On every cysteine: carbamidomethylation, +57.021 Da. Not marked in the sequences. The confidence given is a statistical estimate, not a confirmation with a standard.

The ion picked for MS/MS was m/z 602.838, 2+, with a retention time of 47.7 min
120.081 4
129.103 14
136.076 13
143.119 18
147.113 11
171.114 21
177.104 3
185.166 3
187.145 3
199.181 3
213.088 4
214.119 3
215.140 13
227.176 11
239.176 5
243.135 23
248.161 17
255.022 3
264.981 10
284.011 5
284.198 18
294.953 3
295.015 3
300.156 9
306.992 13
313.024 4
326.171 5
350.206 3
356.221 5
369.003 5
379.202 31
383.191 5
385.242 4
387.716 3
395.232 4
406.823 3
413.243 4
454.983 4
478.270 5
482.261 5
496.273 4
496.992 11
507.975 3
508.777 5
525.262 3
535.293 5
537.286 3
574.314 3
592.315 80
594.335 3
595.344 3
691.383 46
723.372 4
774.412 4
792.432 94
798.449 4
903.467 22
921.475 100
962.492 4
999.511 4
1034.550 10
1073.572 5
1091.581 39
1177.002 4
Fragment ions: 147.113 y1 +K; 248.161 y2 +T; 379.202 y3 +M; 478.270 y4 +V; 535.293 y5 +G; 592.315 y6 +G; 691.383 y7 +V; 792.432 y8 +T; 921.475 y9 +E; 1034.550 y10 +I; 1091.581 y11 +G; 171.114 b2 +LG; 284.198 b3 +I; 413.243 b4 +E; 129.103 y1-H2O; 387.716 y8-H2O++; 903.467 y9-H2O; 508.777 y10-H2O++; 1073.572 y11-H2O; 537.286 y11-H2O++; 395.232 b4-H2O; 496.273 b5-H2O; 595.344 b6-H2O; 143.119 a2; 214.119 internal-VGG; 215.140 internal-IE-CO; 243.135 internal-IE; 300.156 internal-GIE
Ranking:
#1 LGIETVGGVMTK: 99%
Formula: C52H93N13O17S
Theoretical neutral mass: 1203.6533 Da
Bond coverage: 11 of 11
Protein match: Endoplasmic reticulum chaperone BiP (HSPA5, P11021)
Position in protein: 424-435
Species: Homo sapiens
Observed mass: 1203.661 Da

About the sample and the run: Sample organism: Homo sapiens. The peptide ions were fragmented by HCD.